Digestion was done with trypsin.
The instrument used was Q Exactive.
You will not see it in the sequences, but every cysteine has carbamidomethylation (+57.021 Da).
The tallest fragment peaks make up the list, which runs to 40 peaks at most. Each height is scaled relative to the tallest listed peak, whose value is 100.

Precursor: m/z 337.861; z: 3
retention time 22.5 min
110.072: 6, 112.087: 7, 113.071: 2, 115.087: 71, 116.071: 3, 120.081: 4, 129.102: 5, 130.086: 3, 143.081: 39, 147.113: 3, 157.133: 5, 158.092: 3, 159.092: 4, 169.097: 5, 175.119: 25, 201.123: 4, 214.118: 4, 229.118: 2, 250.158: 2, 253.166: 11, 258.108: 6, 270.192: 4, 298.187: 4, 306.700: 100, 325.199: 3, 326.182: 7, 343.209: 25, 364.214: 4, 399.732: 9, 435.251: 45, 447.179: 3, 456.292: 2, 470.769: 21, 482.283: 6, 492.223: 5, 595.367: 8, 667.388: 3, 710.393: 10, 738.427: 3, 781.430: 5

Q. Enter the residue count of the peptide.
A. 10 amino acid residues.

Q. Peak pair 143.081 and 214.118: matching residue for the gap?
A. Observed difference: 71.037. Matching residue: alanine (A). Residue mass: 71.037.

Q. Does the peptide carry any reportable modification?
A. No, none.

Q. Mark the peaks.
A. y1 +R 175.119 | y3 +PA 343.209 | y4++ +R 250.158 | y5++ +L 306.700 | y6++ +D 364.214 | y7++ +A 399.732 | y8++ +A 435.251 | y9++ +A 470.769 | b2 +AA 143.081 | b3 +A 214.118 | y1-NH3 158.092 | y3-H2O 325.199 | y3-NH3 326.182 | y4-NH3 482.283 | y5-NH3 595.367 | y5-NH3++ 298.187 | y6-NH3 710.393 | y7-NH3 781.430 | a2 115.087 | int. PA 169.097 | int. DL-CO 201.123 | int. DL 229.118 | int. AAD 258.108 | int. LR 270.192 | imm. R-NH3 112.087

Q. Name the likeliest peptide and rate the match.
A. AAAADLRPAR 0.99

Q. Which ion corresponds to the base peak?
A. m/z 306.700: y5++, the last 5 residues (LRPAR), charge 2+.